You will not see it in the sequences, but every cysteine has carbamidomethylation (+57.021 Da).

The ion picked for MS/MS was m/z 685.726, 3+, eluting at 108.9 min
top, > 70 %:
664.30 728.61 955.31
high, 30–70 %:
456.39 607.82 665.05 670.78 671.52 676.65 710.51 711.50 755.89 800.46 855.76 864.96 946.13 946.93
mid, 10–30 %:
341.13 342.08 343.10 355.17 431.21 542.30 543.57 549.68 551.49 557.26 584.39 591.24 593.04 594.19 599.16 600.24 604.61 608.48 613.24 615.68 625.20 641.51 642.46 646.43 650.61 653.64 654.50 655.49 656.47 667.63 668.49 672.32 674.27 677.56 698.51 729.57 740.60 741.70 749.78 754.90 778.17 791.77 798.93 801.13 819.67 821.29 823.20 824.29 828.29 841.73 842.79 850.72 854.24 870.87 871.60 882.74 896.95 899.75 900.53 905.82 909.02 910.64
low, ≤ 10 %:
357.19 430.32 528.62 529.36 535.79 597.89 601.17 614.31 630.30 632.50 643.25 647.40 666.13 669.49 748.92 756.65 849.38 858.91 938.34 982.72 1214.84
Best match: MVRVANSITELIGNTPIVK, probability 99%
Formula: C90H159N25O27S
Monoisotopic mass: 2054.1558 Da
Cleavages seen: 8 of 18
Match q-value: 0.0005
Source protein: Cysteine synthase (cysK, P37887)
Position in protein: 1-19
Taxon: Bacillus subtilis
Fragment assignments: b12^2+ 664.30 | y7 728.61 | b18^2+ 955.31 | b11^2+ 607.82 | b15^2+ 800.46 | y6 or b6 671.52 | y4 456.39 | b18-18^2+ 946.13 | y8 841.73 | y7 M+1 729.57 | y8 M+1 842.79 | b17^2+ 905.82 | b10^2+ 551.49 | b8 871.60 | y11^2+ 593.04 | b11 1214.84 | b16^2+ 849.38

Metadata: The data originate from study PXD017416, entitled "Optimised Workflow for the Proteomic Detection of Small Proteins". Origin (species): Bacillus subtilis subsp. subtilis str. 168. The digestion used trypsin. Dissociation method: CID. Fragments were measured at unit resolution, so match them within 0.5 m/z.